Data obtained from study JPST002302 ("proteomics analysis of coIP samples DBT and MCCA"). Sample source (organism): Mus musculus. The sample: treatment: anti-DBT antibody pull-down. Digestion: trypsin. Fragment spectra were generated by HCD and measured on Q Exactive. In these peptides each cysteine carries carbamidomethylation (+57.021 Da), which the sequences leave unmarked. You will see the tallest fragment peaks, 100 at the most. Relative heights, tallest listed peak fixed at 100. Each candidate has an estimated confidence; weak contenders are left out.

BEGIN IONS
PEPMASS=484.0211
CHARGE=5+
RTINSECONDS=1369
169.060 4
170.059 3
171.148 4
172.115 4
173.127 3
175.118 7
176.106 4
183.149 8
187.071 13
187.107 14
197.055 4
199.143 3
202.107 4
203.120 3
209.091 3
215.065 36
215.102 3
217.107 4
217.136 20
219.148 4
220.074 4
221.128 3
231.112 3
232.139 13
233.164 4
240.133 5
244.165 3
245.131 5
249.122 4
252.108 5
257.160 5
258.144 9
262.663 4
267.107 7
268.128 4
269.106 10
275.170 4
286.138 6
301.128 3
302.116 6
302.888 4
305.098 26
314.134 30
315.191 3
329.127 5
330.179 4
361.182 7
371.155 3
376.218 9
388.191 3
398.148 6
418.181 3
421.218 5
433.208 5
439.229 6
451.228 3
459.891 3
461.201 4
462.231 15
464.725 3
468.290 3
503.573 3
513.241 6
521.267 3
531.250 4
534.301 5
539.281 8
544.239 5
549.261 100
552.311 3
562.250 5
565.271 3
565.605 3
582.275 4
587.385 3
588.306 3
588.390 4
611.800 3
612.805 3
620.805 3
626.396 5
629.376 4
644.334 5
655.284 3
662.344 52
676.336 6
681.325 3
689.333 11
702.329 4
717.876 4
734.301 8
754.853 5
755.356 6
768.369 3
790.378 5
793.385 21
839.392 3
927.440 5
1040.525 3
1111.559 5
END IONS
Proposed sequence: (+42.01)-GDVFTCSVMHEALHNHYTQK
Conf.: 85%
Elemental formula: C104H154N30O33S2
Precursor mass error: -1.9 ppm
Share of listed intensity explained: 30%
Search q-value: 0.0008
Neutral mass: 2415.069 Da
Residues whose order the peaks leave open: G1-D2, S7-V8, Q19-K20
Labelled peaks: b(2) = 215.065, b(3) = 314.134, a(2) = 187.071, y(11)^2 = 689.333, y(3) = 376.218, y(2)-17 = 258.144, y(4) = 539.281, a(3) = 286.138, y(5) = 676.336, y(12)^2 isotope = 755.356, internal MHE = 398.148, y(6) = 790.378, y(12)^2 = 754.853, b(5) = 562.250, y(2)-18 = 257.160, y(9) = 1111.559, b(5)-18 = 544.239, a(4) = 433.208, y(7) = 927.440, b(2)-18 = 197.055, b(4) = 461.201, y(2) = 275.170, y(4)-18 = 521.267, y(11)^3 = 459.891, y(8) = 1040.525, y(14)^3 = 565.605, internal HEAL = 451.228, y(10)^2 = 620.805, y(12)^3 = 503.573, y(14)-17^2 = 839.392, y(10)-18^2 = 611.800